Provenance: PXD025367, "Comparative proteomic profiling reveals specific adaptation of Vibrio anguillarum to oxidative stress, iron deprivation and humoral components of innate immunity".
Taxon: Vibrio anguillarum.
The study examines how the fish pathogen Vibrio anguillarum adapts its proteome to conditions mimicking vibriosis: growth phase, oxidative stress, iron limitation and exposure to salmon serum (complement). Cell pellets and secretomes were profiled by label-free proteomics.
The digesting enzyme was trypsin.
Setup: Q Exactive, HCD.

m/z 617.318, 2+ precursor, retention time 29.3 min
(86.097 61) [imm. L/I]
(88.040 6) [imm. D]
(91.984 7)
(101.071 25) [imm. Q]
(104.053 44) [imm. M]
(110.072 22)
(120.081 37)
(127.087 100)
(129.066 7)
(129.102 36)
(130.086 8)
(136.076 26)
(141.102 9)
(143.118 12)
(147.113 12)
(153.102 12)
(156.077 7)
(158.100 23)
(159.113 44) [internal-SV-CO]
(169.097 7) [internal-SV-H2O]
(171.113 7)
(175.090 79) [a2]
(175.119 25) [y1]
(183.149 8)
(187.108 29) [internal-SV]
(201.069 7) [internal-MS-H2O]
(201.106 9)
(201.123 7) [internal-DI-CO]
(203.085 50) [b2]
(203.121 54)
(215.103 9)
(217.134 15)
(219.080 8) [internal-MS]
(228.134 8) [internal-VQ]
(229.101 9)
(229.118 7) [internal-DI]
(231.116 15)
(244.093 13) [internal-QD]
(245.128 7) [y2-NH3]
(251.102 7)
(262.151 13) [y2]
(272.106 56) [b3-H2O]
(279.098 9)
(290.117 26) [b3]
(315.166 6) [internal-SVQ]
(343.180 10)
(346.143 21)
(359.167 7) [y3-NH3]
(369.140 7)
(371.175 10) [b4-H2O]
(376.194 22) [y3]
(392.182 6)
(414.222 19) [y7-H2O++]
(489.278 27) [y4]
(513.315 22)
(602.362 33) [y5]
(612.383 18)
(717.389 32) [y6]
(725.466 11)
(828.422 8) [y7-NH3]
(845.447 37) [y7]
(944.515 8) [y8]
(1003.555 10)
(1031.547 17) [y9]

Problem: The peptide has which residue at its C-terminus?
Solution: R = arginine.

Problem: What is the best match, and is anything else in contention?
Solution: AMSVQDILNSR
Probability: 99%
Other contenders: none close
Further peaks fit a co-eluting peptide: MVDYIVPAGIR (2+), giving 231.116 = b2; 346.143 = b3; 513.315 = y5; 612.383 = y6; 725.466 = y7; 1003.555 = y9